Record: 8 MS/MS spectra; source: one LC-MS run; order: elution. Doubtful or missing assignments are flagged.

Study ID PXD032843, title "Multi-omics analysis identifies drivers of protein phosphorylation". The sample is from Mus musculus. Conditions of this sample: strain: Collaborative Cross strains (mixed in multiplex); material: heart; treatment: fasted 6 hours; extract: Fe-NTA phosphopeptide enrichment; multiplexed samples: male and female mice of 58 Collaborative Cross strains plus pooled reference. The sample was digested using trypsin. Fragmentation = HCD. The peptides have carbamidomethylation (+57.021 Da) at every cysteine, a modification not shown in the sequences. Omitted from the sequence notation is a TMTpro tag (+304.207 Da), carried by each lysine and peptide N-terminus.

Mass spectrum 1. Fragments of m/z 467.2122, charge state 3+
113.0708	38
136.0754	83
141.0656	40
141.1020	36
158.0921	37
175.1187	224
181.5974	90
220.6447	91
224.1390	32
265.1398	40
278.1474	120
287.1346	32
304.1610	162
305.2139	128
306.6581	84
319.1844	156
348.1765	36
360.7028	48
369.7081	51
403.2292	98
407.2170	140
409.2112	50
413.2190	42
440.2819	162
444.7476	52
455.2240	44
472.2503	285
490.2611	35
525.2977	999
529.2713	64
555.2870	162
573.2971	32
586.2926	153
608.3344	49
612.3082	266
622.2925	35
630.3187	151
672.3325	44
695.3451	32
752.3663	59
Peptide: YGM(+15.99)GTS(+79.97)VER
Assignment confidence: 55%
Other possibilities: YGM(+15.99)GT(+79.97)SVER (40%)
Too few site-determining ions to place the modification firmly.
Annotated peaks for the leading candidate:
113.0708	38	?
136.0754	83	imm(Y)
141.0656	40	?
141.1020	36	?
158.0921	37	y1-NH3
175.1187	224	y1
181.5974	90	?
220.6447	91	?
224.1390	32	?
265.1398	40	?
278.1474	120	?
287.1346	32	y2-NH3
304.1610	162	y2
305.2139	128	intact tag
306.6581	84	?
319.1844	156	?
348.1765	36	?
360.7028	48	?
369.7081	51	?
403.2292	98	y3
407.2170	140	?
409.2112	50	?
413.2190	42	?
440.2819	162	a1
444.7476	52	?
455.2240	44	?
472.2503	285	y4-H3PO4
490.2611	35	?
525.2977	999	b2
529.2713	64	?
555.2870	162	?
573.2971	32	y5-H3PO4
586.2926	153	?
608.3344	49	b3-CH4SO
612.3082	266	?
622.2925	35	?
630.3187	151	y6-H3PO4
672.3325	44	b3
695.3451	32	?
752.3663	59	?

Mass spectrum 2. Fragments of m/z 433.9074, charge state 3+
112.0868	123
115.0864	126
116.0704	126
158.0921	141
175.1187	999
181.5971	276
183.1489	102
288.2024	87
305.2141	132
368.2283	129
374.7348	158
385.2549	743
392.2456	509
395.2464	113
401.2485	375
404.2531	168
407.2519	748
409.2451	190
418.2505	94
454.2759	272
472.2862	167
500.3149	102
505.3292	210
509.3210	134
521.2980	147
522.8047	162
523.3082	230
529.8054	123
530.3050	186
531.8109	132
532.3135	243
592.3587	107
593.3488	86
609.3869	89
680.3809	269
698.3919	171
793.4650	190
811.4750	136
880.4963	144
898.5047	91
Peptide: SLSRS(+79.97)PIR
Assignment confidence: 98%
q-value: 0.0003
Annotated peaks:
112.0868	123	imm(R-NH3)
115.0864	126	?
116.0704	126	?
158.0921	141	y1-NH3
175.1187	999	y1
181.5971	276	?
183.1489	102	?
288.2024	87	y2
305.2141	132	intact tag
368.2283	129	y3-NH3
374.7348	158	b4^2
385.2549	743	y3
392.2456	509	b1
395.2464	113	?
401.2485	375	precursor-H3PO4^3
404.2531	168	?
407.2519	748	?
409.2451	190	b5-H3PO4^2
418.2505	94	?
454.2759	272	y4-H3PO4
472.2862	167	?
500.3149	102	?
505.3292	210	b2
509.3210	134	?
521.2980	147	?
522.8047	162	?
523.3082	230	?
529.8054	123	?
530.3050	186	?
531.8109	132	?
532.3135	243	?
592.3587	107	b3
593.3488	86	?
609.3869	89	?
680.3809	269	?
698.3919	171	?
793.4650	190	?
811.4750	136	?
880.4963	144	?
898.5047	91	?

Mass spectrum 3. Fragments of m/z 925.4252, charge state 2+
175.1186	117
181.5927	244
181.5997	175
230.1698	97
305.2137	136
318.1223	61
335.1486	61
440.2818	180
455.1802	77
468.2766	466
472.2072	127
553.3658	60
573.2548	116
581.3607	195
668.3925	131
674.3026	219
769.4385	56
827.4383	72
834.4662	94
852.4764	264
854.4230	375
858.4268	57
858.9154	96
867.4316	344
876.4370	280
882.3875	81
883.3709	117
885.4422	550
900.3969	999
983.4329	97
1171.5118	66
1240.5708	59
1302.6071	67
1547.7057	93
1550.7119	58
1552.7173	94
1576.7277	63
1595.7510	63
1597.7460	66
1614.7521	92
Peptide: YLSTT(+79.97)PETTHCR
Assignment confidence: 99%
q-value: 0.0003
Annotated peaks:
175.1186	117	y1
181.5927	244	?
181.5997	175	?
230.1698	97	?
305.2137	136	intact tag
318.1223	61	y2-NH3
335.1486	61	y2
440.2818	180	a1
455.1802	77	y3-NH3
468.2766	466	b1
472.2072	127	y3
553.3658	60	a2
573.2548	116	y4
581.3607	195	b2
668.3925	131	b3
674.3026	219	y5
769.4385	56	b4
827.4383	72	?
834.4662	94	?
852.4764	264	b5-H3PO4
854.4230	375	?
858.4268	57	?
858.9154	96	?
867.4316	344	?
876.4370	280	precursor-H3PO4^2
882.3875	81	y7-H2O
883.3709	117	y7-NH3
885.4422	550	?
900.3969	999	y7
983.4329	97	y8-H3PO4
1171.5118	66	y10-H3PO4
1240.5708	59	?
1302.6071	67	?
1547.7057	93	?
1550.7119	58	?
1552.7173	94	?
1576.7277	63	?
1595.7510	63	?
1597.7460	66	?
1614.7521	92	?

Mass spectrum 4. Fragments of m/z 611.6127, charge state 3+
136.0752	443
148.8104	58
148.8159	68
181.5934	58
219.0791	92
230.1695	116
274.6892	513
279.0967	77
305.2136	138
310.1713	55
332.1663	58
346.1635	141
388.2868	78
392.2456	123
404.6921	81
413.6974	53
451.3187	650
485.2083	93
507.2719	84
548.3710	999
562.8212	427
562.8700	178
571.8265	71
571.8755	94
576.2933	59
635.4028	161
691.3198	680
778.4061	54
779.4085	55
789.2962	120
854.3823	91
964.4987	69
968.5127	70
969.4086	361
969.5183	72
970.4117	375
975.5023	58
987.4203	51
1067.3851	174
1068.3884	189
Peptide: SDS(+79.97)DYDMSPK
Assignment confidence: 99%
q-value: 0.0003
Annotated peaks:
136.0752	443	imm(Y)
148.8104	58	?
148.8159	68	?
181.5934	58	?
219.0791	92	internal-MS
230.1695	116	?
274.6892	513	y2^2
279.0967	77	internal-DY
305.2136	138	intact tag
310.1713	55	?
332.1663	58	?
346.1635	141	?
388.2868	78	?
392.2456	123	b1
404.6921	81	?
413.6974	53	?
451.3187	650	y1
485.2083	93	?
507.2719	84	b2
548.3710	999	y2
562.8212	427	?
562.8700	178	?
571.8265	71	?
571.8755	94	?
576.2933	59	b3-H3PO4
635.4028	161	y3
691.3198	680	b4-H3PO4
778.4061	54	?
779.4085	55	?
789.2962	120	b4
854.3823	91	b5-H3PO4
964.4987	69	?
968.5127	70	?
969.4086	361	b6-H3PO4
969.5183	72	?
970.4117	375	b6-H3PO4 isotope
975.5023	58	?
987.4203	51	?
1067.3851	174	b6
1068.3884	189	b6 isotope

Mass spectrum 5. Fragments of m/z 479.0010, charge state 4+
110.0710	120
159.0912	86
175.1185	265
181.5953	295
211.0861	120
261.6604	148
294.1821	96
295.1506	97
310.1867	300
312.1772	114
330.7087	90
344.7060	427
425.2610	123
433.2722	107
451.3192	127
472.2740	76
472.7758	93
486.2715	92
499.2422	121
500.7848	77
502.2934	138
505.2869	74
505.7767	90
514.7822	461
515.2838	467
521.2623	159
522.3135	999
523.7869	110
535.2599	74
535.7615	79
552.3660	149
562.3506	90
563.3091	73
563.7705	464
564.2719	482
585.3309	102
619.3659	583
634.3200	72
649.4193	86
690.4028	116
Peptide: RGS(+79.97)TPWGPAPPLHR
Assignment confidence: 55%
Other possibilities: RGST(+79.97)PWGPAPPLHR (40%)
Too few site-determining ions to place the modification firmly.
Annotated peaks for the leading candidate:
110.0710	120	imm(H)
159.0912	86	imm(W)
175.1185	265	y1
181.5953	295	?
211.0861	120	?
261.6604	148	y4^2
294.1821	96	b3-H3PO4^2
295.1506	97	y2-NH3
310.1867	300	y5^2
312.1772	114	y2
330.7087	90	?
344.7060	427	b4-H3PO4^2
425.2610	123	y3
433.2722	107	?
451.3192	127	?
472.2740	76	?
472.7758	93	?
486.2715	92	b6-H3PO4^2
499.2422	121	?
500.7848	77	?
502.2934	138	?
505.2869	74	y4-NH3
505.7767	90	?
514.7822	461	b7-H3PO4^2
515.2838	467	b7-H3PO4^2 isotope
521.2623	159	?
522.3135	999	y4
523.7869	110	?
535.2599	74	b6^2
535.7615	79	b6^2 isotope
552.3660	149	?
562.3506	90	?
563.3091	73	b8-H3PO4^2
563.7705	464	b7^2
564.2719	482	b7^2 isotope
585.3309	102	?
619.3659	583	y5
634.3200	72	?
649.4193	86	?
690.4028	116	y6

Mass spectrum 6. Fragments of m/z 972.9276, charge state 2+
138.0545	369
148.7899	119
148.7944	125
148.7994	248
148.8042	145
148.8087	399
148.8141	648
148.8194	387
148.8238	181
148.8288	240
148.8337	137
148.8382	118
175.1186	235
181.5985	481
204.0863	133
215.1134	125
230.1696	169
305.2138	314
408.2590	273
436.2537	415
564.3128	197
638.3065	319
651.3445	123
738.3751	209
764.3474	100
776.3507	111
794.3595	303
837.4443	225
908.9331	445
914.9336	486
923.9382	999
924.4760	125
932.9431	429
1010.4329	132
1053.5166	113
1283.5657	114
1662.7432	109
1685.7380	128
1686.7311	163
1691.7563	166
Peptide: MQSSVSESS(+79.97)FQMGR
Assignment confidence: 70%
Other possibilities: MQSSVSES(+79.97)SFQMGR (25%)
Too few site-determining ions to place the modification firmly.
Annotated peaks for the leading candidate:
138.0545	369	?
148.7899	119	?
148.7944	125	?
148.7994	248	?
148.8042	145	?
148.8087	399	?
148.8141	648	?
148.8194	387	?
148.8238	181	?
148.8288	240	?
148.8337	137	?
148.8382	118	?
175.1186	235	y1
181.5985	481	?
204.0863	133	?
215.1134	125	y2-NH3
230.1696	169	?
305.2138	314	intact tag
408.2590	273	a1
436.2537	415	b1
564.3128	197	b2
638.3065	319	y5
651.3445	123	b3
738.3751	209	b4
764.3474	100	?
776.3507	111	?
794.3595	303	y7-H3PO4
837.4443	225	b5
908.9331	445	?
914.9336	486	?
923.9382	999	precursor-H3PO4^2
924.4760	125	b6
932.9431	429	?
1010.4329	132	y9-H3PO4
1053.5166	113	b7
1283.5657	114	y12-H3PO4
1662.7432	109	?
1685.7380	128	?
1686.7311	163	?
1691.7563	166	?

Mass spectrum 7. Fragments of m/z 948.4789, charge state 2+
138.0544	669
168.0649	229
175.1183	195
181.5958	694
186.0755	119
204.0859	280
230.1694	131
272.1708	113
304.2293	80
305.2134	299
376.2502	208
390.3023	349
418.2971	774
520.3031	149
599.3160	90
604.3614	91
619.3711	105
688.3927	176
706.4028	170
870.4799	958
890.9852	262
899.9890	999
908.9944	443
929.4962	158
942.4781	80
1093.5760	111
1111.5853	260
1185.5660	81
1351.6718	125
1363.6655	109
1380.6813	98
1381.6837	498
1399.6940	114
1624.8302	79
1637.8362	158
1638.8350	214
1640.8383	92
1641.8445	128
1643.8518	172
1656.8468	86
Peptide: LPVS(+79.97)SSTSNLHVDR
Assignment confidence: 25%
Other possibilities: LPVSS(+79.97)STSNLHVDR (10%); LPVSSSTS(+79.97)NLHVDR (10%); LPVSSS(+79.97)TSNLHVDR (10%); another sequence or form (45%)
Too few site-determining ions to place the modification firmly.
Annotated peaks for the leading candidate:
138.0544	669	?
168.0649	229	?
175.1183	195	y1
181.5958	694	?
186.0755	119	?
204.0859	280	?
230.1694	131	?
272.1708	113	?
304.2293	80	?
305.2134	299	intact tag
376.2502	208	?
390.3023	349	a1
418.2971	774	b1
520.3031	149	?
599.3160	90	?
604.3614	91	?
619.3711	105	?
688.3927	176	?
706.4028	170	?
870.4799	958	?
890.9852	262	?
899.9890	999	?
908.9944	443	?
929.4962	158	?
942.4781	80	?
1093.5760	111	?
1111.5853	260	?
1185.5660	81	?
1351.6718	125	?
1363.6655	109	?
1380.6813	98	y13-H3PO4
1381.6837	498	?
1399.6940	114	?
1624.8302	79	?
1637.8362	158	?
1638.8350	214	?
1640.8383	92	?
1641.8445	128	?
1643.8518	172	?
1656.8468	86	?

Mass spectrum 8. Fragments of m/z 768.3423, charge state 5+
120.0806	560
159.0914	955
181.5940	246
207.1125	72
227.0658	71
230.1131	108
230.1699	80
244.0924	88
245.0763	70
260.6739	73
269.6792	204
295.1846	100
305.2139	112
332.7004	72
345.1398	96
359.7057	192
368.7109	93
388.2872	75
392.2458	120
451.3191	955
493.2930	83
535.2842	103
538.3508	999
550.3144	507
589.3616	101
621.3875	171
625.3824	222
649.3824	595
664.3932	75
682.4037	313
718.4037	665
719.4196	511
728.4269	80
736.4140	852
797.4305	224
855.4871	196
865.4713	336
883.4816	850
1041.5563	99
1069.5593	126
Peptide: STGVSFWTQDS(+79.97)DENEQERQSDTEDGSSK
Assignment confidence: 35%
Other possibilities: STGVSFWTQDSDENEQERQS(+79.97)DTEDGSSK (30%); STGVSFWTQDSDENEQERQSDT(+79.97)EDGSSK (15%); STGVSFWT(+79.97)QDSDENEQERQSDTEDGSSK (10%)
Too few site-determining ions to place the modification firmly.
Annotated peaks for the leading candidate:
120.0806	560	imm(F)
159.0914	955	imm(W)
181.5940	246	?
207.1125	72	?
227.0658	71	internal-DE-H2O
230.1131	108	internal-TQ
230.1699	80	?
244.0924	88	internal-QD
245.0763	70	internal-DE
260.6739	73	y2-H2O^2
269.6792	204	y2^2
295.1846	100	?
305.2139	112	intact tag
332.7004	72	y4-H2O^2
345.1398	96	internal-TQD
359.7057	192	?
368.7109	93	?
388.2872	75	?
392.2458	120	b1
451.3191	955	y1
493.2930	83	b2
535.2842	103	?
538.3508	999	y2
550.3144	507	b3
589.3616	101	?
621.3875	171	a4
625.3824	222	y3
649.3824	595	b4
664.3932	75	y4-H2O
682.4037	313	y4
718.4037	665	b5-H2O
719.4196	511	?
728.4269	80	?
736.4140	852	b5
797.4305	224	y5
855.4871	196	a6
865.4713	336	b6-H2O
883.4816	850	b6
1041.5563	99	?
1069.5593	126	b7